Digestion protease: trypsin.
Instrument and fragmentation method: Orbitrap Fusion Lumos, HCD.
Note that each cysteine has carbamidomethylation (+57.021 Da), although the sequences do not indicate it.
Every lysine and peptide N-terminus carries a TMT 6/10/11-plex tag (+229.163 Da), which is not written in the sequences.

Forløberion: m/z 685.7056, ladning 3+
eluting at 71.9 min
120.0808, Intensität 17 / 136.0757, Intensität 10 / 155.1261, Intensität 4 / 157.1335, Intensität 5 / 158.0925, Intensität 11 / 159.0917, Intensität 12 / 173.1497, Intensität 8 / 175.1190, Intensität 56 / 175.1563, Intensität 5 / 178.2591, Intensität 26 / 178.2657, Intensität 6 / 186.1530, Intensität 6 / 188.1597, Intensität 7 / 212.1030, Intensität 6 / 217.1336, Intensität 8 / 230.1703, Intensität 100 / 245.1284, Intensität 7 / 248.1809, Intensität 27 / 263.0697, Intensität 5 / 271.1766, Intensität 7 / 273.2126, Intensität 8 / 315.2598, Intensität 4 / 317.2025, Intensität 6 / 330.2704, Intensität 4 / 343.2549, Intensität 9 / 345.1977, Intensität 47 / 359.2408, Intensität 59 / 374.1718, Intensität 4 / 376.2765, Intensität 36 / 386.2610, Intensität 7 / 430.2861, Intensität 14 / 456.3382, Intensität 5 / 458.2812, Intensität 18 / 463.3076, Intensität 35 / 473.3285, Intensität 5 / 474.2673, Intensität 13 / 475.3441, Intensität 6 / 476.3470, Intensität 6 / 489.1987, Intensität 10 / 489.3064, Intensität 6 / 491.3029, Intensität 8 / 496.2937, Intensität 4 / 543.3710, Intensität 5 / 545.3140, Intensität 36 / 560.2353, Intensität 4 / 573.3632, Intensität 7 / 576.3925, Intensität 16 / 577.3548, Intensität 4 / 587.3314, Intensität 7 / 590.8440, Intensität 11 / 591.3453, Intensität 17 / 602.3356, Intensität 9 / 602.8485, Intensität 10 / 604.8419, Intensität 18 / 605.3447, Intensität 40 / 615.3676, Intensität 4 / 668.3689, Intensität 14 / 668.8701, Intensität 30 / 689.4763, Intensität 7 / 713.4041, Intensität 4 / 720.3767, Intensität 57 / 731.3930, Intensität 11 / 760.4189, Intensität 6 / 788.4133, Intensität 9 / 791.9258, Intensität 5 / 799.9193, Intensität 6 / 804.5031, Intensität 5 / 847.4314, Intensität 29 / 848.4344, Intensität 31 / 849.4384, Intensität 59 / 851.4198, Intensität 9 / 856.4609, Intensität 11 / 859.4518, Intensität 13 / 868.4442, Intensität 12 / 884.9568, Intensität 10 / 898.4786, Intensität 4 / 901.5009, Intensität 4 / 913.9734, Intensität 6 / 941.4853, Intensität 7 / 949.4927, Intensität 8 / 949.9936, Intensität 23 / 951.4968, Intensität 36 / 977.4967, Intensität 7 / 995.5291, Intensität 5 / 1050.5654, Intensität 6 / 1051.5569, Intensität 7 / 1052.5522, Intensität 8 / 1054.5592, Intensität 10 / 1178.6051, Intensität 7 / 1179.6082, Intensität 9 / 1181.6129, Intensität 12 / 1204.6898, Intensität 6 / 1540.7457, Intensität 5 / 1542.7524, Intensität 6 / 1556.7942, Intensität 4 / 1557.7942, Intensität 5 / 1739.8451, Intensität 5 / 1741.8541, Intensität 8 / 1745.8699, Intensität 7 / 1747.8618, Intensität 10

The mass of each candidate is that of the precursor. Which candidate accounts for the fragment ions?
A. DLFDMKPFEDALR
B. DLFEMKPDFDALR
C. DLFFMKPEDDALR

A, that is, DLFDMKPFEDALR.

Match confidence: 99%
What each peak is: 120.0808 -> imm(F) | 158.0925 -> y(1)-NH3 | 175.1190 -> y(1) | 230.1703 -> cleaved tag | 271.1766 -> y(2)-NH3 | 317.2025 -> a(1) | 345.1977 -> b(1) | 359.2408 -> y(3) | 374.1718 -> internal PFE | 430.2861 -> a(2) | 458.2812 -> b(2) | 474.2673 -> y(4) | 489.1987 -> internal PFED | 560.2353 -> internal PFEDA | 577.3548 -> a(3) | 602.8485 -> y(8)^2 | 604.8419 -> b(6)^2 | 605.3447 -> b(3) | 668.3689 -> y(9)^2 | 720.3767 -> b(4) | 847.4314 -> y(7) | 848.4344 -> y(7) M+1 | 851.4198 -> b(5) | 1204.6898 -> y(8)